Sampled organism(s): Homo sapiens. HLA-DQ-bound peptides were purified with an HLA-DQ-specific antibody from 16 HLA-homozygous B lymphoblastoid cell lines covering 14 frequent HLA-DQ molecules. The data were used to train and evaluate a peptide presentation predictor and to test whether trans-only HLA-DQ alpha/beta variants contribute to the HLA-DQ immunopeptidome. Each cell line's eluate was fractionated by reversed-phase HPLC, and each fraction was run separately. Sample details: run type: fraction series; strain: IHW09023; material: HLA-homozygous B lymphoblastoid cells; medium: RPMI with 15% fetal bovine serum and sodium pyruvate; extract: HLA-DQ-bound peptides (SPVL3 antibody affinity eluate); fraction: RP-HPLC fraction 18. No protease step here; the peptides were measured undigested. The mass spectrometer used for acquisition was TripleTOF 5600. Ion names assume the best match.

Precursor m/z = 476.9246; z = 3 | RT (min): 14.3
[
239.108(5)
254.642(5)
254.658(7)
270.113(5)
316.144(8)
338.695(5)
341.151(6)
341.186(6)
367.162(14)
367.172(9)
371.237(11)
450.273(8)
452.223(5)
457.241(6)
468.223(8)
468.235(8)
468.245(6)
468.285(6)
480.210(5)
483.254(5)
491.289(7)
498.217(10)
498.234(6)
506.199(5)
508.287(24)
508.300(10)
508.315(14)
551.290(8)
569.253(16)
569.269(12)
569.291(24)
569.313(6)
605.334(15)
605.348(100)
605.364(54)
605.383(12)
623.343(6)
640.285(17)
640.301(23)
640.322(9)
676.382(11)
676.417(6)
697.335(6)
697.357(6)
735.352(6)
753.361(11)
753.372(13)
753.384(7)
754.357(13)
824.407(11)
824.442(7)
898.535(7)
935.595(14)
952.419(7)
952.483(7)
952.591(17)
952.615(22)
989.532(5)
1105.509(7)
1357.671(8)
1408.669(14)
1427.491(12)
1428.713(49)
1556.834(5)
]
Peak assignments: 508.300 [y4] | 254.658 [y4^2] | 605.348 [y5] | 676.382 [y6] | 338.695 [y6^2] | 989.532 [y9] | 1357.671 [y13] | 341.151 [b4] | 569.253 [b6] | 640.301 [b7] | 753.372 [b8] | 824.407 [b9] | 735.352 [b8-18] | 450.273 [internal PPVR] | 498.217 [internal PGDVE]
Best hit: APGDVEALAPPVRH
Confidence: almost certain, 99%
Modified residues: none | Share of listed intensity explained: 30% | Bond coverage: 8 of 13 | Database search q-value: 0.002 | Stretches of unproven order: P2-D4, P11-H14